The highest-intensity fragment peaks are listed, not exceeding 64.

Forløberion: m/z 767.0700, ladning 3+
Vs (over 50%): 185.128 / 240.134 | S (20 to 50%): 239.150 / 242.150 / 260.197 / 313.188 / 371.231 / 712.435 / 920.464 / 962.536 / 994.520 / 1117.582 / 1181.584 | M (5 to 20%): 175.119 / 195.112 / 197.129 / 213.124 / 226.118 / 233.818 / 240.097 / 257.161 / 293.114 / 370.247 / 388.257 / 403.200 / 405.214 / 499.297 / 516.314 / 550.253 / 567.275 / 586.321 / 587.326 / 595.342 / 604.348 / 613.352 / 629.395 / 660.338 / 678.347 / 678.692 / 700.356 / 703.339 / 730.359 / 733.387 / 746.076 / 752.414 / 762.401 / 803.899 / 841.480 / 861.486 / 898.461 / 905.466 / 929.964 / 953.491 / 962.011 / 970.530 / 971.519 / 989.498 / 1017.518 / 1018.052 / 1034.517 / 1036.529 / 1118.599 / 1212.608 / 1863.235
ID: ALQKYEKEKFEEM[Oxidation]IQQIK
Assignment confidence: high
Other possibilities: none close
Theoretical neutral mass: 2298.1930 Da
Precursor mass error: -2.1 ppm
Explained intensity: 41%
From protein: T-complex protein 1 subunit epsilon (CCT5, P48643)
Location: 276-293
Taxon: Homo sapiens
Measured neutral mass: 2298.188 Da
Peaks accounted for:
ion	m/z
y2 +IK	260.197
y3 +Q	388.257
y4 +Q	516.314
y5 +I	629.395
y7 +EM[Oxidation]	905.466
y8 +E	1034.517
y9 +F	1181.584
y14 2+	929.964
b2 +AL	185.128
b3 +Q	313.188
b5 +KY	604.348
b6 +E	733.387
b7 +K	861.486
b9 +EK	1118.599
b12 2+ +FEE	762.401
y3-H2O	370.247
y3-NH3	371.231
y4-NH3	499.297
y6-CH4SO	712.435
y7-CH4SO	841.480
y9-CH4SO	1117.582
b5-NH3	587.326
internal EKF	405.214
internal YEKE	550.253

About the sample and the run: Taxon: Homo sapiens. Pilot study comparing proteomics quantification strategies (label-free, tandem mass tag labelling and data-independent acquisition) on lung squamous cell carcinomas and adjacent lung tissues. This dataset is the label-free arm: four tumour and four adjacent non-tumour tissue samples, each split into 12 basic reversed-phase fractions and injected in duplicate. Recorded for this sample: material: lung tissue; clinical group: lung squamous cell carcinoma tumor; method: label-free LC-MS/MS, Q Exactive, basic reversed-phase fractionation; fraction: bRPLC fraction 02. Peptides were produced with trypsin as the protease. MS2 fragmentation method: HCD.